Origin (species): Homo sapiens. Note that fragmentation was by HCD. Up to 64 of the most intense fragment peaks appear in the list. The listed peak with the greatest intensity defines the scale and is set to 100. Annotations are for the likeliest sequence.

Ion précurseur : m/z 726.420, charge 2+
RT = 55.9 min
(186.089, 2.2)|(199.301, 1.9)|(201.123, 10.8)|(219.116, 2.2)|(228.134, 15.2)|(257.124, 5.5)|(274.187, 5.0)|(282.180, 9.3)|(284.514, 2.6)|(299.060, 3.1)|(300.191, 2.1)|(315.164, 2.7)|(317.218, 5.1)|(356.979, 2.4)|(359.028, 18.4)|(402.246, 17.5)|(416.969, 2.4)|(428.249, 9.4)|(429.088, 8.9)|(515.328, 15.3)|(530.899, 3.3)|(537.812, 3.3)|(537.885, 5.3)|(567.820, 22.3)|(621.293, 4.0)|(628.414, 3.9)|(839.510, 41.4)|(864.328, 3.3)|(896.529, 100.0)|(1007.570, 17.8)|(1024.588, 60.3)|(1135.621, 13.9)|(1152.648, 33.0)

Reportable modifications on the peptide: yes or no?
No.

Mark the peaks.
274.187 y2 +VR, 402.246 y3 +Q, 515.328 y4 +L, 628.414 y5 +L, 839.510 y7 +PN, 896.529 y8 +G, 1024.588 y9 +Q, 1152.648 y10 +Q, 201.123 b2 +LS, 300.191 b3 +V, 428.249 b4 +Q, 1007.570 y9-NH3, 1135.621 y10-NH3, 282.180 b3-H2O, 186.089 int(QG), 228.134 int(VQ), 257.124 int(QQ), 315.164 int(SVQ)

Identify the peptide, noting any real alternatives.
LSVQQGPNLLQVR [99%]

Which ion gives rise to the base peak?
That's y8 at m/z 896.529, in other words the last 8 residues (GPNLLQVR), charge 1+.